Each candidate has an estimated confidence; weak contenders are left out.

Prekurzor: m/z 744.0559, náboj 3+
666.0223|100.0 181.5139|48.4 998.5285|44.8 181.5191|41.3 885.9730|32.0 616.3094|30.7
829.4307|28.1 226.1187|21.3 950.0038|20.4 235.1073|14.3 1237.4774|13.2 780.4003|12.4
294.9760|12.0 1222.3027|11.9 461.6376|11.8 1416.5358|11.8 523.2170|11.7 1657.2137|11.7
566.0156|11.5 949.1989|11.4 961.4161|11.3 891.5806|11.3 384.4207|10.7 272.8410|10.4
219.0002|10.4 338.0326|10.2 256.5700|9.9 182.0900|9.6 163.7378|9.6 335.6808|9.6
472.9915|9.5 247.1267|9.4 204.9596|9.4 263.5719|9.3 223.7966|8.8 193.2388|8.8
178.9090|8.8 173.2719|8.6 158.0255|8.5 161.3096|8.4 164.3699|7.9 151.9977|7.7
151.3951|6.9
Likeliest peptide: YAPQLVVLDLRDNPIC[Carbamidomethyl]TDK, 0.90
Theoretical neutral mass: 2229.1464 Da
Precursor mass error: -0.2 ppm
Measured neutral mass: 2229.146 Da
Assigned peaks:
666.0223|100.0 [y17+++] 181.5139|48.4 [none] 998.5285|44.8 [y17++] 181.5191|41.3 [none] 885.9730|32.0 [y15++] 616.3094|30.7 [y10++]
829.4307|28.1 [y14++] 226.1187|21.3 [none] 950.0038|20.4 [y16++] 235.1073|14.3 [b2] 1237.4774|13.2 [none] 780.4003|12.4 [none]
294.9760|12.0 [none] 1222.3027|11.9 [none] 461.6376|11.8 [none] 1416.5358|11.8 [none] 523.2170|11.7 [y4] 1657.2137|11.7 [none]
566.0156|11.5 [none] 949.1989|11.4 [none] 961.4161|11.3 [none] 891.5806|11.3 [none] 384.4207|10.7 [none] 272.8410|10.4 [none]
219.0002|10.4 [none] 338.0326|10.2 [none] 256.5700|9.9 [none] 182.0900|9.6 [none] 163.7378|9.6 [none] 335.6808|9.6 [none]
472.9915|9.5 [none] 247.1267|9.4 [none] 204.9596|9.4 [none] 263.5719|9.3 [none] 223.7966|8.8 [none] 193.2388|8.8 [none]
178.9090|8.8 [none] 173.2719|8.6 [none] 158.0255|8.5 [none] 161.3096|8.4 [none] 164.3699|7.9 [none] 151.9977|7.7 [none]
151.3951|6.9 [none]

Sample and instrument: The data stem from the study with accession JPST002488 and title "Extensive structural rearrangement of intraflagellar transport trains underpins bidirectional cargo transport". The sample is from Chlamydomonas reinhardtii. Sample details: strain: CC-4422 (dhc1b-3, mt+); genotype: dhc1b-3 temperature-sensitive dynein-2 heavy chain mutant; material: cilia; treatment: 34 °C for 10 hours, in situ DSSO cross-linking; medium: Tris-acetate-phosphate (TAP); extract: DSSO cross-linked peptides, size exclusion chromatography fraction; fraction: SEC C4. Digestion enzyme: trypsin. What were the spectra measured on? Orbitrap Eclipse.